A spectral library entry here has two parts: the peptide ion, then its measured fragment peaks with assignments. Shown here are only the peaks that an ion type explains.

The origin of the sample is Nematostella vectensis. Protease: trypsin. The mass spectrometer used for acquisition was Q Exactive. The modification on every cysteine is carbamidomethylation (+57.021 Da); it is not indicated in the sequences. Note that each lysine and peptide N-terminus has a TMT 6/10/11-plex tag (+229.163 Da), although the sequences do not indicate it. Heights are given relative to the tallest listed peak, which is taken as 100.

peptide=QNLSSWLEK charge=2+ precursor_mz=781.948
101.071	2	Q immonium
159.091	5	W immonium
230.170	100	whole tag
358.228	28	b1
376.275	44	y1
444.277	5	a2
472.270	27	b2
487.306	3	y2-H2O
505.317	19	y2
557.359	11	a3
585.353	16	b3
618.401	16	y3
644.392	3	a4
654.374	2	b4-H2O
672.386	14	b4
731.425	3	a5
741.407	5	b5-H2O
759.417	17	b5
772.944	10	precursor-H2O(2+)
773.435	21	precursor-NH3(2+)
804.480	13	y4
891.511	13	y5
917.503	8	a6
927.486	5	b6-H2O
945.495	14	b6
978.544	20	y6
1030.589	2	a7
1058.580	12	b7
1091.626	8	y7
1187.624	14	b8
1205.666	17	y8
How sure: 0.99

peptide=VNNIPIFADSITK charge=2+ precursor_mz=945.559
120.080	5	F immonium
183.148	6	int IP-CO
211.143	5	int IP
229.092	6	int NN
230.169	97	whole tag
301.242	20	a1
329.237	26	b1
358.209	3	int PIF
376.274	31	y1
415.285	11	a2
443.279	36	b2
477.321	36	y2
529.327	20	a3
544.274	5	int PIFAD
557.322	100	b3
590.405	8	y3
631.305	3	int PIFADS
642.410	62	a4
670.405	74	b4
677.436	44	y4
767.458	4	b5
792.463	12	y5
852.543	3	a6
863.499	15	y6
880.541	11	b6
936.552	5	precursor-H2O(2+)
1010.568	17	y7
1027.608	6	b7
1098.646	3	b8
1123.655	6	y8
1202.692	5	y9-H2O
1213.674	12	b9
1220.703	97	y9
1300.711	11	b10
1333.786	6	y10
1561.873	7	y12
How sure: 0.99